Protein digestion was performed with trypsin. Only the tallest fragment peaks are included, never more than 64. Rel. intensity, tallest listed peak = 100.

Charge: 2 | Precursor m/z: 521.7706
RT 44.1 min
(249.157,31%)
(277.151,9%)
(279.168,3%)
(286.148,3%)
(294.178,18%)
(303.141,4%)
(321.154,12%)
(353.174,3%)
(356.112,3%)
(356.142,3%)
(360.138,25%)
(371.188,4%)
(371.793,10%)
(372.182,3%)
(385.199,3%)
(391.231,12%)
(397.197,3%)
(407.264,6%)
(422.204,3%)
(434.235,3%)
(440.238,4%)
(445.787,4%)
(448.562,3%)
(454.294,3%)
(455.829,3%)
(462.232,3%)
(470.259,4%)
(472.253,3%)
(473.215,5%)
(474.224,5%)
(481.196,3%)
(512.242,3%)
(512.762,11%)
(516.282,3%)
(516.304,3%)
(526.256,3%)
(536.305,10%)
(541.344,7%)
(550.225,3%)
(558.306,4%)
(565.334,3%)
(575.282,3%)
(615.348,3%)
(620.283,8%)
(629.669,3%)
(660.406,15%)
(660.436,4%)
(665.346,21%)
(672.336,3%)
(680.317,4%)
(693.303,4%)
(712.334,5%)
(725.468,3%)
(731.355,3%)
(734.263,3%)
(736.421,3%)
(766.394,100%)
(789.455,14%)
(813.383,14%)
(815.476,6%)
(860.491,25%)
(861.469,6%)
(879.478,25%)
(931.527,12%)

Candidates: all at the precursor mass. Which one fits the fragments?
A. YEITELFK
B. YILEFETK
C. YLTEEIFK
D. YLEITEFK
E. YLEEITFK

C

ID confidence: very high, 99%
Annotation: 249.157 a2 | 277.151 b2 | 294.178 y2 | 360.138 int. TEE | 407.264 y3 | 440.238 y7^2+ | 512.762 p-H2O^2+ | 536.305 y4 | 665.346 y5 | 731.355 b6-H2O | 766.394 y6 | 861.469 y7-H2O | 879.478 y7